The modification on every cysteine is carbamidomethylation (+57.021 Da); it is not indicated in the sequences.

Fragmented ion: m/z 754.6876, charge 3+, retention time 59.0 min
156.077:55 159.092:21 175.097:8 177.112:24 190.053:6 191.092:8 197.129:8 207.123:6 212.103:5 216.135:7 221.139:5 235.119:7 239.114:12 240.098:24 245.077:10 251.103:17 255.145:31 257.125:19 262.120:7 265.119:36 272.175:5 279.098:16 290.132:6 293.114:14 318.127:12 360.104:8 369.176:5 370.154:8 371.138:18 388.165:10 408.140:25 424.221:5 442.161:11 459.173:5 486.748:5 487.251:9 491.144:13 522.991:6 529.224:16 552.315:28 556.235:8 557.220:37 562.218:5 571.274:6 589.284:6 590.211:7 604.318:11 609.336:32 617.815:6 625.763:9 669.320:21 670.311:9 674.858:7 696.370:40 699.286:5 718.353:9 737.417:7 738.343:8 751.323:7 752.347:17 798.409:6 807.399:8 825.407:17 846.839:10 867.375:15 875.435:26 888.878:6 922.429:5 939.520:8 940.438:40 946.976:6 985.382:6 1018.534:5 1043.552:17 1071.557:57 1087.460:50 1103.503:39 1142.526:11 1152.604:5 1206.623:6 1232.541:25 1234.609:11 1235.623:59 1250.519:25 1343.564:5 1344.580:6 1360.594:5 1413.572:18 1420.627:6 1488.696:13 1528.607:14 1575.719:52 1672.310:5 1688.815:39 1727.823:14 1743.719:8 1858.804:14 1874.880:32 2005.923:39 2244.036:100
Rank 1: QQMWISKQEYDESGPSIVH
Certainty: 99%
Also possible: none found
PTMs: none | Elemental formula: C99H148N26O33S | Precursor mass error: -0.6 ppm | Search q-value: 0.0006 | Precursor neutral mass: 2261.041 Da | Residues the ladder does not order: P15-I17
Fragment matches:
156.077  y1 +H
255.145  y2 +V
552.315  y5 +PSI
609.336  y6 +G
696.370  y7 +S
825.407  y8 +E
940.438  y9 +D
1103.503  y10 +Y
1232.541  y11 +E
1360.594  y12 +Q
1488.696  y13 +K
1575.719  y14 +S
1688.815  y15 +I
1874.880  y16 +W
2005.923  y17 +M
257.125  b2 +QQ
388.165  b3 +M
807.399  y8-H2O
922.429  y9-H2O
1343.564  y12-NH3
239.114  b2-H2O
240.098  b2-NH3
370.154  b3-H2O
371.138  b3-NH3
556.235  b4-H2O
557.220  b4-NH3
669.320  b5-H2O
1142.526  b9-NH3
571.274  b9-H2O^2+
1420.627  b11-NH3
216.135  internal SK
245.077  internal DE
251.103  internal YD-CO
265.119  internal EY-CO
279.098  internal YD
290.132  internal MW-CO
293.114  internal EY
318.127  internal MW
408.140  internal EYD
159.092  Imm-W

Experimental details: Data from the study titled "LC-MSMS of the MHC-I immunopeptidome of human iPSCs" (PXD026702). Species of origin: Homo sapiens. Conditions of this sample: strain: Fibro-iPSC; material: cells; treatment: untreated; extract: MHC class I immunoprecipitation (W6/32). Note that the peptides were measured with no protease digestion. The mass spectrometer used for acquisition was Q Exactive HF.